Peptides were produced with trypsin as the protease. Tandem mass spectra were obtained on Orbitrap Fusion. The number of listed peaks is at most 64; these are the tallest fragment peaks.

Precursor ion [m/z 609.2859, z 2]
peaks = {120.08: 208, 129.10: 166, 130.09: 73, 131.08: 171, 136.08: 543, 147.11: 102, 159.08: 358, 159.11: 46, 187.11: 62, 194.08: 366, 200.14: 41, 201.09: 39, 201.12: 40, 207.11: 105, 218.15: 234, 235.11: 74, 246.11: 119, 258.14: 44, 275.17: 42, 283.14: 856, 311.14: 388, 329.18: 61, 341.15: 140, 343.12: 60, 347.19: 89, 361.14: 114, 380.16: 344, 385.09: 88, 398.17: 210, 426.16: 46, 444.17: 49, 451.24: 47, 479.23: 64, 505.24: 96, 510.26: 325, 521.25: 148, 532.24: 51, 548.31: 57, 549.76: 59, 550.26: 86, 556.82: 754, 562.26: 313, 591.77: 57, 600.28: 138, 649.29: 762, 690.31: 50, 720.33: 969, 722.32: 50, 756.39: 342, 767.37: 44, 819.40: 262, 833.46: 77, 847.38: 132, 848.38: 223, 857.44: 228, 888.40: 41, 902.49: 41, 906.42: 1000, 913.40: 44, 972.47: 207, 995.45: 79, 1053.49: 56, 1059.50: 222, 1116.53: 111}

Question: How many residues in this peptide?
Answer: Its length is 11 residues.

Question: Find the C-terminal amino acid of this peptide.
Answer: K (lysine).

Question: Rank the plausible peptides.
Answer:
- TGSDTFVYEAK (confidence 99%)

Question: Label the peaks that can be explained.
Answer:
y1 147.11
y2 218.15
y3 347.19
y4 510.26
y6 756.39
y7 857.44
y8 972.47
y9 1059.50
y10 1116.53
b2 159.08
b3 246.11
b4 361.14
y1-H2O 129.10
y1-NH3 130.09
y2-H2O 200.14
y2-NH3 201.12
y3-H2O 329.18
y9-H2O(2+) 521.25
y10-H2O(2+) 549.76
b4-H2O 343.12
b5-H2O 444.17
b7-H2O 690.31
a2 131.08
precursor-H2O(2+) 600.28
Imm-F 120.08
Imm-Y 136.08

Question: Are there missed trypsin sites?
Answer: Zero missed sites.